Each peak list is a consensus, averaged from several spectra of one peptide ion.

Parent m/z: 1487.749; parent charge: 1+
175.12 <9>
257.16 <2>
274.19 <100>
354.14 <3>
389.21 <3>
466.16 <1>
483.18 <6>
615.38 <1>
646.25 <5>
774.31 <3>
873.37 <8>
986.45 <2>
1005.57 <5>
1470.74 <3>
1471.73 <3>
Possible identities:
1. Q(-17.03)NQEYQVLLDVR: 0.99
Formula: C65H102N18O22
Monoisotopic mass: 1486.7416 Da
Explained intensity: 94%
Cleavages seen: 9 of 11
Identified fragments:
175.12 → y1
274.19 → y2
389.21 → y3
615.38 → y5
1005.57 → y8
354.14 → b3
483.18 → b4
646.25 → b5
774.31 → b6
873.37 → b7
986.45 → b8

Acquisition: The biological material was derived from Homo sapiens. The peptide ions were fragmented by HCD.